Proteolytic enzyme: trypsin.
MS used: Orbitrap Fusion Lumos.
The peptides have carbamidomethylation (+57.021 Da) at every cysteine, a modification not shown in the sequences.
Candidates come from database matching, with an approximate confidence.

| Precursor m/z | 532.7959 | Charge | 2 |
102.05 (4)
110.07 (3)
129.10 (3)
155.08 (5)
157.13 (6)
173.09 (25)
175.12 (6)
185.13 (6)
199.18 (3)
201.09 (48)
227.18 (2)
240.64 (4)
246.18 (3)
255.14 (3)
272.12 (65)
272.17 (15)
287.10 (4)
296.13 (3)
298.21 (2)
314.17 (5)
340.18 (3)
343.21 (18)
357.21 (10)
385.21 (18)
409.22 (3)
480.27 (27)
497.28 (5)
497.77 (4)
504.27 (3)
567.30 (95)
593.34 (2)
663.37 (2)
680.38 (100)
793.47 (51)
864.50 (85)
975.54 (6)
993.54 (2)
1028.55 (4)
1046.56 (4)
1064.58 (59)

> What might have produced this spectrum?
AEALLSHAPR (confidence 99%)

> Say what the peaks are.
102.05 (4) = E immonium
110.07 (3) = H immonium
129.10 (3) = unassigned
155.08 (5) = unassigned
157.13 (6) = AL-28 internal
173.09 (25) = a(2)
175.12 (6) = y(1)
185.13 (6) = AL internal
199.18 (3) = LL-28 internal
201.09 (48) = b(2)
227.18 (2) = LL internal
240.64 (4) = unassigned
246.18 (3) = unassigned
255.14 (3) = y(2)-17
272.12 (65) = b(3)
272.17 (15) = y(2)
287.10 (4) = unassigned
296.13 (3) = SHA internal
298.21 (2) = ALL internal
314.17 (5) = EAL internal
340.18 (3) = unassigned
343.21 (18) = y(3)
357.21 (10) = a(4)
385.21 (18) = b(4)
409.22 (3) = LSHA internal
480.27 (27) = y(4)
497.28 (5) = y(9)^2
497.77 (4) = unassigned
504.27 (3) = unassigned
567.30 (95) = y(5)
593.34 (2) = unassigned
663.37 (2) = unassigned
680.38 (100) = y(6)
793.47 (51) = y(7)
864.50 (85) = y(8)
975.54 (6) = y(9)-18
993.54 (2) = unassigned
1028.55 (4) = unassigned
1046.56 (4) = unassigned
1064.58 (59) = parent

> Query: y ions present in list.
y1, y2, y3, y4, y5, y6, y7, y8 and y9.

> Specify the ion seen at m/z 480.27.
You are looking at y(4) at m/z 480.27, which corresponds to the last 4 residues (HAPR), charge 1+.

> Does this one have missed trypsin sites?
Zero.